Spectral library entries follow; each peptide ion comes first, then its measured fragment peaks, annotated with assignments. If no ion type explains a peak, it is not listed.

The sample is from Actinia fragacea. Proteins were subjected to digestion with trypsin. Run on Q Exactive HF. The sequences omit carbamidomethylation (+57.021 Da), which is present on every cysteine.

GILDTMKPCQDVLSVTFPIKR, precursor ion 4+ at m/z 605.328
(101.071 498) (imm(Q))
(104.053 547) (imm(M))
(120.081 3665) (imm(F))
(143.117 10000) (a2)
(171.112 3159) (b2)
(175.118 1068) (y1)
(183.112 489) (LS-H2O internal)
(187.107 587) (SV internal)
(201.123 1294) (LS internal)
(217.081 677) (DT internal)
(229.118 1150) (LD internal)
(257.178 676) (y4++)
(260.141 518) (MK internal)
(284.196 718) (b3)
(330.165 681) (LDT internal)
(381.236 552) (y6++)
(474.283 515) (y8++)
(496.322 428) (y4-NH3)
(501.174 1153) (PCQD internal)
(513.349 3855) (y4)
(530.825 703) (y9++)
(600.240 684) (PCQDV internal)
(660.417 1750) (y5)
(712.367 464) (y18+++)
(713.323 458) (PCQDVL internal)
(761.463 4722) (y6)
(830.447 1293) (y14++)
(830.945 2021) (y14++ isotope)
(860.533 1654) (y7)
(894.491 504) (y15++)
(947.563 4272) (y8)
(1060.647 1964) (y9)
Confidence: 0.99

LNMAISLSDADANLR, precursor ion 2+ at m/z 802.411
(104.053 2901) (imm(M))
(175.118 4585) (y1)
(228.134 7817) (b2)
(359.174 2767) (b3)
(430.211 2223) (b4)
(473.281 2179) (y4)
(659.346 1639) (y6)
(861.403 3626) (y8)
(974.480 2266) (y9)
(1061.519 10000) (y10)
(1174.597 4111) (y11)
(1245.628 1744) (y12)
Confidence: 0.99

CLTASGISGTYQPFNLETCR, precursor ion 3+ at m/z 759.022
(101.071 935) (imm(Q))
(120.081 779) (imm(F))
(133.043 485) (a1)
(136.075 5464) (imm(Y))
(175.118 340) (y1)
(217.133 1036) (PF-CO internal)
(245.128 437) (PF internal)
(246.126 2257) (a2)
(258.144 353) (SGI internal)
(274.121 1018) (b2)
(292.128 1216) (YQ internal)
(357.158 497) (b3-H2O)
(359.170 710) (PFN internal)
(375.168 830) (b3)
(428.193 414) (b4-H2O)
(436.195 1158) (y3)
(518.746 1180) (y8++)
(565.237 1257) (y4)
(572.246 551) (b6-H2O)
(573.768 648) (y9-H2O++)
(590.258 544) (b6)
(678.322 894) (y5)
(685.332 518) (b7-H2O)
(703.344 683) (b7)
(792.364 1919) (y6)
(930.430 901) (b10-H2O)
(939.431 1215) (y7)
(948.441 464) (b10)
(1019.458 534) (y8-NH3)
(1036.484 10000) (y8)
(1147.516 782) (y9-NH3)
(1164.543 1016) (y9)
(1327.600 323) (y10)
Confidence: 0.99

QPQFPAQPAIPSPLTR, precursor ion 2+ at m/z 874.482
(101.071 2374) (a1)
(120.081 2570) (imm(F))
(169.097 646) (PA internal)
(175.118 1301) (y1)
(208.107 3379) (b2-H2O)
(226.118 984) (b2)
(297.155 2904) (PAQ internal)
(336.166 873) (b3-H2O)
(337.149 7783) (b3-NH3)
(354.176 626) (b3)
(444.222 681) (QFPA internal)
(483.233 1348) (b4-H2O)
(484.216 2416) (b4-NH3)
(578.328 547) (PAQPAI internal)
(581.268 814) (b5-NH3)
(624.354 736) (y12++)
(652.307 1098) (b6-NH3)
(670.386 5892) (y6)
(865.469 8166) (prec-H2O++)
(865.971 9459) (prec-H2O++ isotope)
(951.559 10000) (y9)
(1079.615 1071) (y10)
(1150.655 802) (y11)
(1247.708 7255) (y12)
(1394.777 696) (y13)
(1395.772 814) (y13 isotope)
(1522.835 1452) (y14)
Confidence: 0.99